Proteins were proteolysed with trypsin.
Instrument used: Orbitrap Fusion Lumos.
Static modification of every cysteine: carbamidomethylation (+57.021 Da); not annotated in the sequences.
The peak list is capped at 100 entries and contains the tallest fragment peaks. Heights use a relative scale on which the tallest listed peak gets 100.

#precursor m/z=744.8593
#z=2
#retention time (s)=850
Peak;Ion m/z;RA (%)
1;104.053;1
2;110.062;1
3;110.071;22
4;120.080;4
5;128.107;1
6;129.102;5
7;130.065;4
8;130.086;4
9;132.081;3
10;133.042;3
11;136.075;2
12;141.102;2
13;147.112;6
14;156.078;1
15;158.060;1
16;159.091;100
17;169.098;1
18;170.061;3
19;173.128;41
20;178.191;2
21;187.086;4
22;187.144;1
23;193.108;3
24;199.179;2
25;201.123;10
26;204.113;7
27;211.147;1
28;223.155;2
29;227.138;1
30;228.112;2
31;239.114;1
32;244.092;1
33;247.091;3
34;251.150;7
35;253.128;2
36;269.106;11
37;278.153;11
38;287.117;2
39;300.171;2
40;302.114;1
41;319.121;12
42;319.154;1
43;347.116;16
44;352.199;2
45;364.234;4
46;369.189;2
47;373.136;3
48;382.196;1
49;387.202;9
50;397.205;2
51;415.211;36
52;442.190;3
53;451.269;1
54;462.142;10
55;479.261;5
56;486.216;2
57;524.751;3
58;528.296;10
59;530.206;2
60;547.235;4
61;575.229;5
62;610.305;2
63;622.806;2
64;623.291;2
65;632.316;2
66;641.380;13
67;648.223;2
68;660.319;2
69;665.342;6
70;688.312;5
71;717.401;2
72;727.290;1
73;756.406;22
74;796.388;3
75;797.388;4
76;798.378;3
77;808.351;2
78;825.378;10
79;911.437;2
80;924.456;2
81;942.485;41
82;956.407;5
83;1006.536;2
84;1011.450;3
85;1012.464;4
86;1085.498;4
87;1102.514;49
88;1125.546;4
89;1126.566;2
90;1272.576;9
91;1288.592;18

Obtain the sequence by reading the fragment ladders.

The precursor at m/z 744.8593 with charge 2+ has a neutral mass of 1487.704 Da.

y series, reading in from the C-terminus, initial value water plus a proton (19.018):
y1 147.112: +128.094 = K
y2 278.153: +131.041 = M
y3 415.211: +137.058 = H
y4 528.296: +113.085 = L/I
y5 641.380: +113.084 = L/I
y6 756.406: +115.026 = D
y7 942.485: +186.079 = W
y8 1102.514: +160.029 = C(+57.02)
y9 1288.592: +186.078 = W
Last y -> MH+ (whole peptide): 200.12 = a gap that could be L/I + S, or T + V

b ions, from the N-terminus, starting at a proton (1.007):
b2 201.123: +200.116 = a gap that could be L/I + S, or T + V
b3 387.202: +186.079 = W
b4 547.235: +160.033 = C(+57.02)

What the steps support is [gap 200.116]WCWDLLHMK; they leave the rest open. Leu and Ile weigh the same, so both are written L.

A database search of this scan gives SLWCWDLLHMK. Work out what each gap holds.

200.116 Da is SL, whose residues add up to 200.116.
Peptide mass: 1487.705 Da (calculated).

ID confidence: 99%
Peak identities:
104.053	immonium M
110.071	immonium H
129.102	y1-H2O
130.086	y1-NH3
133.042	immonium C(cam)
147.112	y1
159.091	immonium W
173.128	a2
201.123	b2
223.155	int LH-CO
251.150	int LH
269.106	int HM
278.153	y2
300.171	int LW
302.114	int WD
319.121	int WC-CO
347.116	int WC
364.234	int LLH
369.189	b3-H2O
387.202	b3
415.211	y3
462.142	int CWD
479.261	int DLLH
528.296	y4
547.235	b4
575.229	int CWDL
641.380	y5
648.223	int WCWD
756.406	y6
942.485	y7
1085.498	y8-NH3
1102.514	y8
1288.592	y9